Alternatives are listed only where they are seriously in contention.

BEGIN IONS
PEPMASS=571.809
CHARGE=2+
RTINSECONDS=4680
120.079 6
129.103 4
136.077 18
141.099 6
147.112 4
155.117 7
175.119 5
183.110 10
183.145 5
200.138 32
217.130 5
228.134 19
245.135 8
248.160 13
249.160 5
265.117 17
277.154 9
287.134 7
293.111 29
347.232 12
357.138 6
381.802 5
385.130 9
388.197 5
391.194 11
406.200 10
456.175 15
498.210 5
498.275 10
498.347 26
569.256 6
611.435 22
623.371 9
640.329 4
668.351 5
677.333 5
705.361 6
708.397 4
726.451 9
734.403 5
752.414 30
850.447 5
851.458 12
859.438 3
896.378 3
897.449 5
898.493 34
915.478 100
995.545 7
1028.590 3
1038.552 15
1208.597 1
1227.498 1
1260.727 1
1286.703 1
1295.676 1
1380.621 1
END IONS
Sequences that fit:
1. NLYEYLVTK: 75%
2. NIYEYLVTK: 25%
Neutral mass: 1141.603 Da
Annotation (top candidate): 147.11 is y1, 248.16 is y2, 347.23 is y3, 623.37 is y5, 752.41 is y6, 915.48 is y7, 228.13 is b2, 391.19 is b3, 129.10 is y1-H2O, 734.40 is y6-H2O, 200.14 is a2, 249.16 is LY-CO internal, 265.12 is YE-CO internal, 277.15 is LY internal, 293.11 is YE internal, 456.18 is YEY internal, 569.26 is LYEY internal, 136.08 is immonium Y

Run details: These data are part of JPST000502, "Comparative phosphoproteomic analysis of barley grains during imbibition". Conditions of this sample: organism: Hordeum vulgare; strain: Golden Promise; material: embryo; extract: phosphopeptide enrichment (HAMMOC, titania). The proteins underwent trypsin digestion. Instrument = TripleTOF 5600.